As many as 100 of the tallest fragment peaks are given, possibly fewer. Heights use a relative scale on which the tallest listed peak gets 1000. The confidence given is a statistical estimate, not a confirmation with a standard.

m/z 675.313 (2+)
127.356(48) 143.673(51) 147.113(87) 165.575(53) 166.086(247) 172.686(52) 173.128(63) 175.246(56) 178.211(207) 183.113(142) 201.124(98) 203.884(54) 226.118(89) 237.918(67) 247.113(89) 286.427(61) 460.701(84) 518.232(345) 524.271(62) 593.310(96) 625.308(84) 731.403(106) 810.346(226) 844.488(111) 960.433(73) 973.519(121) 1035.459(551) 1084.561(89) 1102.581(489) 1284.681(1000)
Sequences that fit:
1. VTNPQMQMESGK (fairly confident)
Monoisotopic mass: 1348.6115 Da
Intensity explained: 33%
Cleavages seen: 4 of 11
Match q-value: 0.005
Protein: Collagen alpha-1(I) chain-like isoform X1 (LOC113498103, A0A7E5VZS5)
Measured neutral mass: 1348.611 Da
Interpreted peaks:
1035.46,y(9)
518.23,y(9)^2
810.35,y(7)
183.11,b(2)-H2O
201.12,b(2)
147.11,y(1)
460.70,y(8)-H2O^2
173.13,a(2)

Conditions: The study's record names Spodoptera frugiperda and Trichoplusia ni. Conditions of this sample: strain: High Five; material: cells; extract: tryptic peptides, high pH reversed-phase prefractionated; method: MaxQuant Andromeda peak list, HCD FTMS. The proteins were cleaved with trypsin. Where isotope peaks gave a fragment's charge, it was converted to its singly charged m/z.